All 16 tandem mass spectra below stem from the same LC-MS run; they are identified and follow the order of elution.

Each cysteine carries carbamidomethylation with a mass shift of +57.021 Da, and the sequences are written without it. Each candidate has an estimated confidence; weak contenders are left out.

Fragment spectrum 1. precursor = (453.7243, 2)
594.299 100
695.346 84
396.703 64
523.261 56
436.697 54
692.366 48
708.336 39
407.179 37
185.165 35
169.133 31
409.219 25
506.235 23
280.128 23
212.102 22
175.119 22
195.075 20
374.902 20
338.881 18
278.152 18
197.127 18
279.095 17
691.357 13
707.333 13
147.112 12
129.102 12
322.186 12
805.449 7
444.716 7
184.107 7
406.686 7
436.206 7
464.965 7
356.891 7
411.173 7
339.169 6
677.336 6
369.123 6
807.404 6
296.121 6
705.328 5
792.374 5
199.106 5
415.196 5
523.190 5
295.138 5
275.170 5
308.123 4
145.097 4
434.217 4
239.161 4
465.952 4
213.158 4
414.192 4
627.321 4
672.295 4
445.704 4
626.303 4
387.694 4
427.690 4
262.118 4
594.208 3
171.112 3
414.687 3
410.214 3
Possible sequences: {"NPTANSFR": "99%"}
Explained peaks: 171.112 internal PT-CO | 175.119 y1 | 184.107 a2 | 195.075 b2-NH3 | 199.106 internal PT | 212.102 b2 | 295.138 b3-H2O | 296.121 b3-NH3 | 322.186 y2 | 339.169 y6-H2O^2+ | 387.694 y7-H2O^2+ | 396.703 y7^2+ | 409.219 y3 | 444.716 p-H2O^2+ | 506.235 y4-NH3 | 523.261 y4 | 594.299 y5 | 677.336 y6-H2O | 695.346 y6

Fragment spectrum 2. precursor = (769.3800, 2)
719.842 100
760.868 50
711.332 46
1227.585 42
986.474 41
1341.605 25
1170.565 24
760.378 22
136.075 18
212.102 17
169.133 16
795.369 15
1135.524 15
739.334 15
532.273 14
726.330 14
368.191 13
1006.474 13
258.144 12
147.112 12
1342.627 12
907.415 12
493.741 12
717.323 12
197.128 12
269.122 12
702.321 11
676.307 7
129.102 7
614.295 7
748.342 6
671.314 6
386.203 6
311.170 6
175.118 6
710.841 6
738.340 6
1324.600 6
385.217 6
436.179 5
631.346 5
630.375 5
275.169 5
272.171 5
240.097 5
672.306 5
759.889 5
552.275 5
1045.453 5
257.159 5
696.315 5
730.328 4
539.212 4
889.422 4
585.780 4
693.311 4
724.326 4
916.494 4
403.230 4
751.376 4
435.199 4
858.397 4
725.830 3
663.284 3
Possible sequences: {"VPNGPSPEEVEQQK": "99%"}
Explained peaks: 129.102 y1-H2O | 147.112 y1 | 169.133 a2 | 197.128 b2 | 212.102 internal PN | 257.159 y2-H2O | 258.144 y2-NH3 | 269.122 internal PNG | 275.169 y2 | 311.170 b3 | 368.191 b4 | 385.217 y3-H2O | 386.203 y3-NH3 | 403.230 y3 | 493.741 y8^2+ | 532.273 y4 | 552.275 b6 | 585.780 y10^2+ | 614.295 y11^2+ | 631.346 y5 | 671.314 y12^2+ | 710.841 y13-H2O^2+ | 711.332 y13-NH3^2+ | 719.842 y13^2+ | 760.378 y6 | 760.868 p-NH3^2+ | 889.422 y7 | 907.415 b9 | 986.474 y8 | 1006.474 b10 | 1135.524 b11 | 1170.565 y10 | 1227.585 y11 | 1324.600 y12-NH3

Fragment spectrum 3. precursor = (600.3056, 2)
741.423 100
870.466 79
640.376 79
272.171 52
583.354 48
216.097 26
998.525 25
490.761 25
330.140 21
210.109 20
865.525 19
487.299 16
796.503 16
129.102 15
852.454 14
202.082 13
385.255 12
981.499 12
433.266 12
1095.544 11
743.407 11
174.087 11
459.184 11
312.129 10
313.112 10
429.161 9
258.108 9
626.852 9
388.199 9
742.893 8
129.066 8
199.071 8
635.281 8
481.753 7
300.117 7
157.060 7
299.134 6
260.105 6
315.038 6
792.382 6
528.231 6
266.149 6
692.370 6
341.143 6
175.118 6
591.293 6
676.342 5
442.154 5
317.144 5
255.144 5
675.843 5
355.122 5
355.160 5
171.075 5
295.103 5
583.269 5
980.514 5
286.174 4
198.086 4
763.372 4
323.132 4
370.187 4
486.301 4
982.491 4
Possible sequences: {"NSQETGPTLPR": "99%"}
Explained peaks: 174.087 a2 | 175.118 y1 | 198.086 internal SQ-H2O | 202.082 b2 | 216.097 internal SQ | 255.144 y2-NH3 | 258.108 internal QE | 272.171 y2 | 312.129 b3-H2O | 313.112 b3-NH3 | 330.140 b3 | 385.255 y3 | 442.154 b4-NH3 | 459.184 b4 | 486.301 y4 | 490.761 y9-H2O^2+ | 583.354 y5 | 591.293 p-H2O^2+ | 640.376 y6 | 741.423 y7 | 852.454 y8-H2O | 870.466 y8 | 980.514 y9-H2O | 981.499 y9-NH3 | 998.525 y9

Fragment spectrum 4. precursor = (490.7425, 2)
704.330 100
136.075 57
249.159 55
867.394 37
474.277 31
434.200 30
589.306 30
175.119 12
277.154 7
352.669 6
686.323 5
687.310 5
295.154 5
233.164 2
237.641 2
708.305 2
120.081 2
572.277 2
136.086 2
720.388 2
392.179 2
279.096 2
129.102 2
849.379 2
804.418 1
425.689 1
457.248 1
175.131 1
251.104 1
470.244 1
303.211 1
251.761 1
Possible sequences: {"LYDDGNKR": "99%"}
Explained peaks: 136.075 immonium Y | 175.119 y1 | 237.641 y4^2+ | 249.159 a2 | 251.104 internal YD-CO | 277.154 b2 | 279.096 internal YD | 295.154 y5^2+ | 303.211 y2 | 352.669 y6^2+ | 392.179 b3 | 425.689 y7-NH3^2+ | 434.200 y7^2+ | 457.248 y4-NH3 | 474.277 y4 | 572.277 y5-NH3 | 589.306 y5 | 686.323 y6-H2O | 687.310 y6-NH3 | 704.330 y6 | 849.379 y7-H2O | 867.394 y7

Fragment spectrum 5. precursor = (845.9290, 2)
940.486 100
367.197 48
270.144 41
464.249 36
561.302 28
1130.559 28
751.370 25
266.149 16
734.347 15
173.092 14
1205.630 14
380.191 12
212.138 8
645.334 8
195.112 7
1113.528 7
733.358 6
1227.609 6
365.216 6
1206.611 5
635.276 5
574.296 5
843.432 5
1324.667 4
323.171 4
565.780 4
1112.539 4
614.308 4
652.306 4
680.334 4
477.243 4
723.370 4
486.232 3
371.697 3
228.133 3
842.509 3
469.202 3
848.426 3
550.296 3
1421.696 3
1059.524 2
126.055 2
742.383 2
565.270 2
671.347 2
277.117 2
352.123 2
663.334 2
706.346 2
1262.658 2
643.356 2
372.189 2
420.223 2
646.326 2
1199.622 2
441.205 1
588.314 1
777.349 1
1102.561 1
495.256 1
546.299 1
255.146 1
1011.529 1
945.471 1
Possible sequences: {"VSNAGGPPAPPAGGPPPPPG": "99%"}
Explained peaks: 173.092 y2 | 195.112 internal PP | 266.149 internal PPA | 270.144 y3 | 323.171 internal GPPA | 367.197 y4 | 372.189 b4 | 380.191 internal PPAGG | 464.249 y5 | 469.202 b6-NH3 | 477.243 internal PPAGGP | 486.232 b6 | 561.302 y6 | 565.270 b7-H2O | 680.334 b8 | 733.358 b9-H2O | 734.347 b9-NH3 | 751.370 b9 | 843.432 y10 | 848.426 b10 | 940.486 y11 | 945.471 b11 | 1011.529 y12 | 1102.561 a14 | 1112.539 b14-H2O | 1113.528 b14-NH3 | 1130.559 b14 | 1199.622 a15 | 1205.630 y14 | 1227.609 b15 | 1262.658 y15 | 1324.667 b16 | 1421.696 b17

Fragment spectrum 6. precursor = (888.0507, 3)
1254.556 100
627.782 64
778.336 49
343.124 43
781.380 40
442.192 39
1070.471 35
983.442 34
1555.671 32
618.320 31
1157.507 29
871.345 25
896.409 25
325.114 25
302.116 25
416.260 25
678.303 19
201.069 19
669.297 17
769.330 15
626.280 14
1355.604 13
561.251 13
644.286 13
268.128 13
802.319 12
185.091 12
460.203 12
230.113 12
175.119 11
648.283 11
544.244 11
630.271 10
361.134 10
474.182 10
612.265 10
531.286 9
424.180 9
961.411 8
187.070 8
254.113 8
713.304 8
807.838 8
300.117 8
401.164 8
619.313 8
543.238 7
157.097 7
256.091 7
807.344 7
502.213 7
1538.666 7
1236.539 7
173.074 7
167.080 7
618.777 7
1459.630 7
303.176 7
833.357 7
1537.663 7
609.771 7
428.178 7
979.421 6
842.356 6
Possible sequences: {"[Acetyl]-SSSVTTSETQPCTPSSSDYSDLQR": "99%"}
Explained peaks: 157.097 internal PS-CO | 167.080 internal PS-H2O | 175.119 y1 | 185.091 internal PS | 230.113 internal TQ | 303.176 y2 | 416.260 y3 | 474.182 internal PSSSD | 531.286 y4 | 618.320 y5 | 618.777 y11-H2O^2+ | 627.782 y11^2+ | 669.297 y12-H2O^2+ | 678.303 y12^2+ | 781.380 y6 | 896.409 y7 | 983.442 y8 | 1070.471 y9 | 1157.507 y10 | 1236.539 y11-H2O | 1254.556 y11 | 1355.604 y12

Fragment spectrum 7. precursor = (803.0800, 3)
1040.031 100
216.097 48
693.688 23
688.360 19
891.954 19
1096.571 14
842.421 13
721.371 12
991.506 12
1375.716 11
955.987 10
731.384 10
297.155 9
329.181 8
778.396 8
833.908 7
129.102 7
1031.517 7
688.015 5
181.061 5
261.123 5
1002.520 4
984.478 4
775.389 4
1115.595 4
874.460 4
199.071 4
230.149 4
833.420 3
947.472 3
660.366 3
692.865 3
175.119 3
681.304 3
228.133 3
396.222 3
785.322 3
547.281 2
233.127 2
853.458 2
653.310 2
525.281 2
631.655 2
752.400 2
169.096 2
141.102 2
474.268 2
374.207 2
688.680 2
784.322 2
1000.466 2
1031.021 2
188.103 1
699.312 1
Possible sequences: {"SQLPAQVQNGPSQEELEIQRR": "99%"}
Explained peaks: 141.102 internal PA-CO | 169.096 internal PA | 175.119 y1 | 188.103 a2 | 199.071 b2-NH3 | 216.097 b2 | 228.133 internal QV | 297.155 internal PAQ | 329.181 b3 | 396.222 internal PAQV | 692.865 y11^2+ | 693.688 y18^3+ | 721.371 y12^2+ | 731.384 y19^3+ | 778.396 y13^2+ | 833.420 y14-H2O^2+ | 833.908 y14-NH3^2+ | 842.421 y14^2+ | 891.954 y15^2+ | 947.472 y16-NH3^2+ | 955.987 y16^2+ | 991.506 y17^2+ | 1031.021 y18-H2O^2+ | 1031.517 y18-NH3^2+ | 1040.031 y18^2+ | 1096.571 y19^2+

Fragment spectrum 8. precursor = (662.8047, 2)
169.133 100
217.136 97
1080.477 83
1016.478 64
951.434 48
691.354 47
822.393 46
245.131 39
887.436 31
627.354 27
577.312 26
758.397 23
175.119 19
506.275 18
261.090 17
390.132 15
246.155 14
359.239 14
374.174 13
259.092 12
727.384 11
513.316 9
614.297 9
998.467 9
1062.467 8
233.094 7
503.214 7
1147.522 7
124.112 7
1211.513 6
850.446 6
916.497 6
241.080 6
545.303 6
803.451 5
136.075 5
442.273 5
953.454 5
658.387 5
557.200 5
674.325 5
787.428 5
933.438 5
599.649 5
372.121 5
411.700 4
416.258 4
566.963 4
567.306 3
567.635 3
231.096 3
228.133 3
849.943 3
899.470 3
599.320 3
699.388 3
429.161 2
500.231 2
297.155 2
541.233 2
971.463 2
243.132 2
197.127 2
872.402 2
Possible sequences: {"LMEEMNAM[Oxidation]LAR": "99%"}
Explained peaks: 175.119 y1 | 217.136 a2 | 231.096 internal EE-CO | 233.094 internal ME-CO | 241.080 internal EE-H2O | 245.131 b2 | 246.155 y2 | 259.092 internal EE | 261.090 internal ME | 359.239 y3 | 372.121 internal MEE-H2O | 374.174 b3 | 390.132 internal MEE | 411.700 y7^2+ | 442.273 y4-CH4SO | 503.214 b4 | 506.275 y4 | 513.316 y5-CH4SO | 577.312 y5 | 627.354 y6-CH4SO | 674.325 y6-NH3 | 691.354 y6 | 758.397 y7-CH4SO | 822.393 y7 | 887.436 y8-CH4SO | 951.434 y8 | 1016.478 y9-CH4SO | 1062.467 y9-H2O | 1080.477 y9 | 1147.522 y10-CH4SO | 1211.513 y10

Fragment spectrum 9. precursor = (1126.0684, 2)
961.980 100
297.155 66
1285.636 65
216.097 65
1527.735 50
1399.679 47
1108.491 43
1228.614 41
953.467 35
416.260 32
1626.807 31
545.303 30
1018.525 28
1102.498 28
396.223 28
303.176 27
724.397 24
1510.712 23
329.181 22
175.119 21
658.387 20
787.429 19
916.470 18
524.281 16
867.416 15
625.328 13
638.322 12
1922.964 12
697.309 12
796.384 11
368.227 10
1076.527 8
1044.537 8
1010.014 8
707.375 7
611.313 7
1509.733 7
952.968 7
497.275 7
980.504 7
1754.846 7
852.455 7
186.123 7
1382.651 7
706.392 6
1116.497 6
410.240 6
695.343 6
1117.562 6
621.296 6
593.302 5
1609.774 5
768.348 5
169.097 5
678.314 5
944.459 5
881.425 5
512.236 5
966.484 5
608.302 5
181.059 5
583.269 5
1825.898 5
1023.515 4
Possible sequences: {"SQLPAQVQNGPSQEELEIQR": "99%"}
Explained peaks: 169.097 internal PA | 175.119 y1 | 216.097 b2 | 297.155 internal PAQ | 303.176 y2 | 329.181 b3 | 396.223 internal PAQV | 410.240 internal QLPA | 416.260 y3 | 497.275 b5 | 524.281 internal PAQVQ | 545.303 y4 | 608.302 b6-NH3 | 625.328 b6 | 638.322 internal PAQVQN | 658.387 y5 | 706.392 b7-H2O | 707.375 b7-NH3 | 724.397 b7 | 787.429 y6 | 852.455 b8 | 916.470 y7 | 952.968 y17-H2O^2+ | 953.467 y17-NH3^2+ | 961.980 y17^2+ | 1010.014 y18-NH3^2+ | 1018.525 y18^2+ | 1023.515 b10 | 1044.537 y8 | 1117.562 p-NH3^2+ | 1228.614 y10 | 1285.636 y11 | 1382.651 y12-NH3 | 1399.679 y12 | 1509.733 y13-H2O | 1510.712 y13-NH3 | 1527.735 y13 | 1609.774 y14-NH3 | 1626.807 y14 | 1825.898 y16 | 1922.964 y17

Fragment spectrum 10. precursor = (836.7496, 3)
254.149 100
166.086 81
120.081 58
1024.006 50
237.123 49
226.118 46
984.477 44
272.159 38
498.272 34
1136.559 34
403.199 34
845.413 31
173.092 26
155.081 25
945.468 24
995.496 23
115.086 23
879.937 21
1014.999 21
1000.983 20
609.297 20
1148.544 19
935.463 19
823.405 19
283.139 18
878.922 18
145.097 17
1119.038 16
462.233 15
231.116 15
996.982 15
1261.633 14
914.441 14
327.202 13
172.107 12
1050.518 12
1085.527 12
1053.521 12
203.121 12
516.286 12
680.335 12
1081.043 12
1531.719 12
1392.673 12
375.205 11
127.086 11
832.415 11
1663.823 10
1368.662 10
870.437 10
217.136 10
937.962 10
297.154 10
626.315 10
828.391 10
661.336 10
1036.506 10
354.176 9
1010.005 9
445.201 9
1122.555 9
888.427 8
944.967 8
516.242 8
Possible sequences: {"ATVMLYDDGNKRWLPAGTGPQAF": "90%"}
Explained peaks: 120.081 immonium F | 145.097 a2 | 155.081 b2-H2O | 166.086 y1 | 173.092 b2 | 203.121 internal VM-CO | 226.118 internal PQ | 231.116 internal VM | 237.123 y2 | 254.149 b3-H2O | 272.159 b3 | 283.139 internal GPQ | 297.154 internal PQA | 354.176 internal GPQA | 375.205 a4 | 403.199 b4 | 462.233 y4 | 498.272 b5-H2O | 516.286 b5 | 661.336 b6-H2O | 823.405 b14-H2O^2+ | 828.391 y9-NH3 | 832.415 b14^2+ | 845.413 y9 | 944.967 b17^2+ | 995.496 b18^2+ | 996.982 y18^2+ | 1014.999 b19-H2O^2+ | 1024.006 b19^2+ | 1053.521 y19^2+ | 1119.038 y20^2+ | 1136.559 b21^2+ | 1663.823 b14

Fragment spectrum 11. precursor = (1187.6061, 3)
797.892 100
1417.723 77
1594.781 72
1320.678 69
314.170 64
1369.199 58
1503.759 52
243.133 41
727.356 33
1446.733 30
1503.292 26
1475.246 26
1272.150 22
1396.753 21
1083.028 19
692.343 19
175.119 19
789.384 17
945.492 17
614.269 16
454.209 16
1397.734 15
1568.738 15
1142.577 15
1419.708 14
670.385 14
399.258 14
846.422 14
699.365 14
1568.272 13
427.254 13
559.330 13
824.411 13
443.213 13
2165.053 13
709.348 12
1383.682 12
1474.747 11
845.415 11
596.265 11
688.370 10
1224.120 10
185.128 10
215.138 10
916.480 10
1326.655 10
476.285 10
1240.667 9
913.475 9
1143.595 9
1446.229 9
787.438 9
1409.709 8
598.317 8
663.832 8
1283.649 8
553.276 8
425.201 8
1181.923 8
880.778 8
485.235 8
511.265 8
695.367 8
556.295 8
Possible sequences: {"LEALEGGGPPPPPALPTWSVPNGPSPEEVEQQKR": "99%"}
Explained peaks: 175.119 y1 | 185.128 internal AL | 215.138 a2 | 243.133 b2 | 314.170 b3 | 399.258 a4 | 427.254 b4 | 443.213 internal EALE | 476.285 internal PPPAL | 485.235 internal VEQQ | 556.295 b5 | 559.330 y4 | 663.832 y11^2+ | 688.370 y5 | 692.343 y12^2+ | 699.365 a8 | 709.348 b8-H2O | 727.356 b8 | 787.438 y6 | 789.384 y14-NH3^2+ | 797.892 y14^2+ | 824.411 b9 | 916.480 y7 | 1083.028 y19^2+ | 1142.577 y9 | 1181.923 p-NH3^3+ | 1272.150 y23^2+ | 1283.649 b14 | 1320.678 y24^2+ | 1326.655 y11 | 1369.199 y25^2+ | 1383.682 y12 | 1396.753 b15 | 1417.723 y26^2+ | 1446.229 y27^2+ | 1474.747 y28^2+ | 1475.246 y28^2+ 13C | 1594.781 y14 | 2165.053 y19

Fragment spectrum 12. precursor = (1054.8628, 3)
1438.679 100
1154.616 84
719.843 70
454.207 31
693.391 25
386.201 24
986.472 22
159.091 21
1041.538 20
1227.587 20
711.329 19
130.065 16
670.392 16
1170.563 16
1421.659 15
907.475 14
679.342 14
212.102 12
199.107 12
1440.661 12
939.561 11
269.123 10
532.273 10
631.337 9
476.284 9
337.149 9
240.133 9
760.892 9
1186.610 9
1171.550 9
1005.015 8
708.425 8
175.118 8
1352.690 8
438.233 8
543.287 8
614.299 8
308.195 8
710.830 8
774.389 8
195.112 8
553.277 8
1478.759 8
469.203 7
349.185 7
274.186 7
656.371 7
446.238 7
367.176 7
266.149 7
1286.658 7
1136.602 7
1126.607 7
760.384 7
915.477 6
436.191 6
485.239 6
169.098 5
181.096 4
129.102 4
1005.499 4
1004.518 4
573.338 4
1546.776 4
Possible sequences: {"ALEGGGPPPPPALPTWSVPNGPSPEEVEQQK": "90%"}
Explained peaks: 129.102 y1-H2O | 159.091 immonium W | 169.098 internal PA | 181.096 internal PT-H2O | 195.112 internal PP | 199.107 internal PT | 212.102 internal PN | 266.149 internal PPA | 269.123 internal PNG | 349.185 internal GPPP | 386.201 y3-NH3 | 476.284 internal PPPAL | 485.239 b6 | 532.273 y4 | 573.338 internal PPPPAL | 614.299 y11^2+ | 631.337 y5 | 679.342 b8 | 710.830 y13-H2O^2+ | 711.329 y13-NH3^2+ | 719.843 y13^2+ | 760.384 y6 | 986.472 y8 | 1041.538 b12 | 1136.602 b13-H2O | 1154.616 b13 | 1170.563 y10 | 1227.587 y11 | 1421.659 y13-NH3 | 1438.679 y13

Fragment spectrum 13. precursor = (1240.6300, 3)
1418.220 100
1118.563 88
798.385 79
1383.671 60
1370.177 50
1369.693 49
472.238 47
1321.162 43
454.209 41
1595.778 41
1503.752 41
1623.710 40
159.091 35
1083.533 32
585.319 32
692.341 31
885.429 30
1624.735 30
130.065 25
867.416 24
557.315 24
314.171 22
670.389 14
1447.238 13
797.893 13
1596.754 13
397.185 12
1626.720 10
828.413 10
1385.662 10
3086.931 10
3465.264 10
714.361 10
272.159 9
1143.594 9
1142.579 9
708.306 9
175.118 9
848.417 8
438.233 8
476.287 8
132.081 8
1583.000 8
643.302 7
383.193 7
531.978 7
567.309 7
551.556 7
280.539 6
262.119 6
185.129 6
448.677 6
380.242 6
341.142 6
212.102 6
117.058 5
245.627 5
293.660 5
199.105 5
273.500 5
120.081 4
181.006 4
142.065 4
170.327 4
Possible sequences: {"SALEALEGGGPPPPPALPTWSVPN[Deamidated]GPSPEEVEQQKR": "90%"}
Explained peaks: 159.091 immonium W | 175.118 y1 | 185.129 internal AL | 199.105 internal PT | 212.102 internal GGP | 272.159 b3 | 314.171 internal ALE | 383.193 b4-H2O | 472.238 b5 | 476.287 internal PPPAL | 567.309 b6-H2O | 585.319 b6 | 692.341 y12^2+ | 714.361 b7 | 798.385 y14^2+ | 828.413 b9 | 867.416 b10-H2O | 885.429 b10 | 1083.533 y19^2+ | 1142.579 y9 | 1321.162 y24^2+ | 1369.693 y25^2+ | 1383.671 y12 | 1418.220 y26^2+ | 1503.752 y29^2+ | 1595.778 y14

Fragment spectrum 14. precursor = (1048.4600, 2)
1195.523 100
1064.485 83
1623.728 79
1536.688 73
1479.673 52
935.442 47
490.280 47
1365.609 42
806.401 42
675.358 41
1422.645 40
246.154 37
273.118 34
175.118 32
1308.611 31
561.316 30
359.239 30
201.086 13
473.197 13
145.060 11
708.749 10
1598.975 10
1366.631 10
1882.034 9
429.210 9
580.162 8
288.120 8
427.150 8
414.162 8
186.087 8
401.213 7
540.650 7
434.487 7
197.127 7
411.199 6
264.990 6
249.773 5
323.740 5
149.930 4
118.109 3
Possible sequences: {"[Carbamyl]-ESGRSGGGGLMEEMNAMLAR": "90%"}
Explained peaks: 145.060 a1 | 175.118 y1 | 186.087 internal NA | 246.154 y2 | 359.239 y3 | 490.280 y4 | 561.316 y5 | 675.358 y6 | 806.401 y7 | 935.442 y8 | 1064.485 y9 | 1195.523 y10 | 1308.611 y11 | 1422.645 y13 | 1479.673 y14 | 1536.688 y15 | 1623.728 y16

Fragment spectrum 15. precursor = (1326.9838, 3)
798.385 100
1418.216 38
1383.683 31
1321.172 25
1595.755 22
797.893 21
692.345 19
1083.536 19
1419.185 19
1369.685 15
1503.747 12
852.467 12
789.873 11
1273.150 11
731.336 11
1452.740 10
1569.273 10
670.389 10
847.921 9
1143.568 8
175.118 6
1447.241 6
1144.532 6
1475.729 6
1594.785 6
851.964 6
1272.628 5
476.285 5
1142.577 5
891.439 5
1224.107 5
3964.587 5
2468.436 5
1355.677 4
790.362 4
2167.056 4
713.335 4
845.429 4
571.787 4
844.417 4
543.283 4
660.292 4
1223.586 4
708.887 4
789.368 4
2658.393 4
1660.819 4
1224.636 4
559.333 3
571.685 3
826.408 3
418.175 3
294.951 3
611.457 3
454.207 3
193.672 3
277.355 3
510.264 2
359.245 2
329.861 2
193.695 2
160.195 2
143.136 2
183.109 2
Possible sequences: {"GMASALEALEGGGPPPPPALPTWSVPN[Deamidated]GPSPEEVEQQKR": "90%"}
Explained peaks: 175.118 y1 | 418.175 b5 | 476.285 internal PPPAL | 559.333 y4 | 571.787 y9^2+ | 660.292 b7 | 692.345 y12^2+ | 713.335 b8-H2O | 731.336 b8 | 789.368 y14-H2O^2+ | 789.873 y14-NH3^2+ | 798.385 y14^2+ | 826.408 b9-H2O | 844.417 b9 | 847.921 y15^2+ | 891.439 y16^2+ | 1083.536 y19^2+ | 1142.577 y9 | 1144.532 b13 | 1223.586 b14-H2O | 1224.107 y22^2+ | 1272.628 y23^2+ | 1321.172 y24^2+ | 1369.685 y25^2+ | 1383.683 y12 | 1418.216 y26^2+ | 1503.747 y29^2+ | 1595.755 y14

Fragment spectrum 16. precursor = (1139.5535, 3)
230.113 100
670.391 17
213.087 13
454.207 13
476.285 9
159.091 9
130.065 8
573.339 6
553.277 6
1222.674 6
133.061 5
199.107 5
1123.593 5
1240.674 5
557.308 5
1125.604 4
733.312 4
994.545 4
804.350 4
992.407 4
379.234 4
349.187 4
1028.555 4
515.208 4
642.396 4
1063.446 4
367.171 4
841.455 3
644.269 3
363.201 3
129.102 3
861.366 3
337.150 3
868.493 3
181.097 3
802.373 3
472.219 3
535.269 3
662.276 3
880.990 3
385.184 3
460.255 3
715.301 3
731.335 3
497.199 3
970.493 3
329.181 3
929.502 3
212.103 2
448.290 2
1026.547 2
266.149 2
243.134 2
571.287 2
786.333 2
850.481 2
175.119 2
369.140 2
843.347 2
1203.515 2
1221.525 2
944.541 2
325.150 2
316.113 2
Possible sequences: {"EDAAQFAAGMASALEALEGGGPPPPPALPTWSVPN": "90%"}
Explained peaks: 133.061 y1 | 159.091 immonium W | 181.097 internal PT-H2O | 199.107 internal PT | 212.103 y2-H2O | 213.087 y2-NH3 | 230.113 y2 | 243.134 internal LE | 266.149 internal PPA | 316.113 b3 | 329.181 y3 | 349.187 internal GPPP | 363.201 internal PPPA | 369.140 b4-H2O | 379.234 internal PPAL | 385.184 internal PTW | 460.255 internal PPPPA | 472.219 internal PTWS | 476.285 internal PPPAL | 497.199 b5-H2O | 515.208 b5 | 557.308 internal PPPPPA | 571.287 internal PTWSV | 573.339 internal PPPPAL | 644.269 b6-H2O | 662.276 b6 | 715.301 b7-H2O | 733.312 b7 | 786.333 b8-H2O | 804.350 b8 | 861.366 b9 | 992.407 b10 | 1063.446 b11 | 1203.515 b13-H2O | 1221.525 b13

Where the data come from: The analysed material came from Homo sapiens. These are HCD spectra.